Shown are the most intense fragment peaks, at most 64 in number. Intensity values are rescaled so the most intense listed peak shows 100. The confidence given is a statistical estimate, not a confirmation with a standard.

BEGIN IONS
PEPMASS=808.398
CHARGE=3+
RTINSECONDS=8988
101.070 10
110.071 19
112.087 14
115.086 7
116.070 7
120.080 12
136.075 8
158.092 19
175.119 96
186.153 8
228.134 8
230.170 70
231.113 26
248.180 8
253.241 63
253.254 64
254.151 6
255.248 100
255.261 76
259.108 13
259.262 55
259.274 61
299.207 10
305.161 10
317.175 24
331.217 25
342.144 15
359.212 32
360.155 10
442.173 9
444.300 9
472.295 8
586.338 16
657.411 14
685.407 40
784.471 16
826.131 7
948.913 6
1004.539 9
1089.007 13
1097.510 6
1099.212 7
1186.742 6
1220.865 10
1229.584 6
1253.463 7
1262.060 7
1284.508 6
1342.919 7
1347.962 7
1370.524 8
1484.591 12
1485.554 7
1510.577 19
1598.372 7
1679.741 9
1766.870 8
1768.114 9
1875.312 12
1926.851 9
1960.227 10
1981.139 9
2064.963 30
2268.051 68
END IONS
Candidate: (+229.16)-EIGGVVLANAC(+57.02)GPC(+57.02)IGQWDR, carrying a sodium ion in place of a proton (+21.982 Da) at an undetermined site
Match probability: 40%
Lower-ranked matches: anything else (60%)
Observed mass: 2422.172 Da
Interpreted peaks: 175.119 -> y1, 230.170 -> intact tag, 685.407 -> b5, 359.212 -> b1, 2064.963 -> y19, 331.217 -> a1, 158.092 -> y1-NH3, 784.471 -> b6, 586.338 -> b4, 342.144 -> y5²⁺, 112.087 -> Imm-R-NH3, 657.411 -> a5, 101.070 -> Imm-Q, 444.300 -> a2, 472.295 -> b2, 228.134 -> IGG internal

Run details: The sample material stems from Mytilus galloprovincialis. Sample conditions: material: oocytes; multiplexed conditions: seawater control, DMSO 1.5 M, ethylene glycol 1.5 M, each cryoprotectant with flash freezing or monitored slow freezing; fraction: 5. Enzymatic digestion was performed using trypsin. MS instrument: LTQ Orbitrap Elite.